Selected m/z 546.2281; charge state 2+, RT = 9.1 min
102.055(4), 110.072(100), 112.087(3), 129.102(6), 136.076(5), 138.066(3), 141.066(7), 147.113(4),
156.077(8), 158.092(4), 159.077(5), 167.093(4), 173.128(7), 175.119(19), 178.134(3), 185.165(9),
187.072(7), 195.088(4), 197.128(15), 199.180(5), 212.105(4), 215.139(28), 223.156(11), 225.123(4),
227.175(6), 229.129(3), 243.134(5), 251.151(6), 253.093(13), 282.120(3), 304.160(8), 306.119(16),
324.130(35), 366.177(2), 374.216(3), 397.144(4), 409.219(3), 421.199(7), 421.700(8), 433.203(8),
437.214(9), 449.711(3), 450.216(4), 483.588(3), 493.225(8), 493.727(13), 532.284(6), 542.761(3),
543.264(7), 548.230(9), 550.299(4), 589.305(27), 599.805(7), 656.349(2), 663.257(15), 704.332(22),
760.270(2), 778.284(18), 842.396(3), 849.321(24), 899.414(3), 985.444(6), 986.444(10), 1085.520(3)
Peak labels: 175.119 (y(1)), 304.160 (y(2)), 433.203 (y(3)), 548.230 (y(4)), 663.257 (y(5)), 778.284 (y(6)), 849.321 (y(7)), 243.134 (b(2)), 158.092 (y(1)-NH3), 760.270 (y(6)-H2O), 225.123 (b(2)-H2O), 102.055 (a(1)), 215.139 (a(2)), 112.087 (immonium R-NH3)
Top hit: ELADDDEER (99%)
Monoisotopic mass: 1090.4415 Da
Matched intensity: 25%
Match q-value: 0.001
Observed mass: 1090.442 Da
Specificity: one end was not made by the enzyme
Residues whose order the peaks leave open: E1-L2

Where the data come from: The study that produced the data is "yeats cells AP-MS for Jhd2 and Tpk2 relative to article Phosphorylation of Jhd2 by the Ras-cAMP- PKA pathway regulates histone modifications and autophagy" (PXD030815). Biological source: Saccharomyces cerevisiae. Sample details: material: affinity-purified protein complexes from cell lysate; medium: YPD rich medium; time: grown to OD600 1.0; extract: anti-FLAG or IgG bead affinity purification, on-bead trypsin digest. Proteolysis: trypsin. Fragmentation by HCD; spectra measured on Q Exactive HF.